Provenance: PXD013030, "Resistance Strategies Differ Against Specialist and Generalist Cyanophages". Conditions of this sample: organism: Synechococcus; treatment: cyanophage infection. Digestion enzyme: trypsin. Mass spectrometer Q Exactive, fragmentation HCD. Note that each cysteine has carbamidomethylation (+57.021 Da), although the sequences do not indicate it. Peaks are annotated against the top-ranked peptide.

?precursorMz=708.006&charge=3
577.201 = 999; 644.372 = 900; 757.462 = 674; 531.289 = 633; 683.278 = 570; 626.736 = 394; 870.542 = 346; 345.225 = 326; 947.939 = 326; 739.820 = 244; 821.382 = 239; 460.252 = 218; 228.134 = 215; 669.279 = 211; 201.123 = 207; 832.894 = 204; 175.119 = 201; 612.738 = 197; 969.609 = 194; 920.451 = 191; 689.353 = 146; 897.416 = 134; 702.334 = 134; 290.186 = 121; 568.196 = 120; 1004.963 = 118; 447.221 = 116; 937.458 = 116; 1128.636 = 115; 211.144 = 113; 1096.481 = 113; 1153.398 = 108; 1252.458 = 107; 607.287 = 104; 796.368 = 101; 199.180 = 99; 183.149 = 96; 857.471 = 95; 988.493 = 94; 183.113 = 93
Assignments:
y6 644.37
y7 757.46
y5 531.29
y8 870.54
y3 345.23
y18++ 947.94
y4 460.25
b2 228.13
y16++ 832.89
y1 175.12
y9 969.61
y17++ 897.42
parent-NH3+++ 702.33
y19++ 1004.96
b11 1153.40
b12 1252.46
Rank 1: LNTEGDDSPADVLILADVAR, carrying a calcium ion in place of two protons (+37.947 Da) at an undetermined site (90%)